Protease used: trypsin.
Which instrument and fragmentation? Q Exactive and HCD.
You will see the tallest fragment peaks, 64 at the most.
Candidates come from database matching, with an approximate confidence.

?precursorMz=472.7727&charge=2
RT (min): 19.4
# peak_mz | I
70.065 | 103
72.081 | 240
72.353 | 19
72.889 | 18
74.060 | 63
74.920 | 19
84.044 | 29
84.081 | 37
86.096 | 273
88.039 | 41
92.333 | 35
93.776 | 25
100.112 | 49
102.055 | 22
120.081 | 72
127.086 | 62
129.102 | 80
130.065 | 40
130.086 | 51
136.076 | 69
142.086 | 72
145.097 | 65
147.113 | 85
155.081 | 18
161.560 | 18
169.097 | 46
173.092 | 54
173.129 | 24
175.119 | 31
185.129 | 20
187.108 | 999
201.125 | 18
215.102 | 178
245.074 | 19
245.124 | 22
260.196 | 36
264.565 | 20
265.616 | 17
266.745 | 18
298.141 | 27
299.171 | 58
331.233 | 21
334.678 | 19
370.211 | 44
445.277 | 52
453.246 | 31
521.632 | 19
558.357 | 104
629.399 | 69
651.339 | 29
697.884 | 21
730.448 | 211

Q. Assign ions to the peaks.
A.
y1+ +K: 147.113
y2+ +I: 260.196
y3+ +A: 331.233
y4+ +N: 445.277
y5+ +L: 558.357
y6+ +A: 629.399
y7+ +T: 730.448
b2+ +DV: 215.102
y1-H2O+: 129.102
y1-NH3+: 130.086
b3-H2O+: 298.141
a1+: 88.039
a2+: 187.108
TA-CO internal: 145.097
TA-H2O internal: 155.081
TA internal: 173.092
VT-CO internal: 173.129
AL internal: 185.129
VT internal: 201.125
ALN internal: 299.171
ALNA internal: 370.211
immonium V: 72.081
immonium T: 74.060
immonium K-NH3: 84.081
immonium L/I: 86.096

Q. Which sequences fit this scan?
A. DVTALNAIK [99%]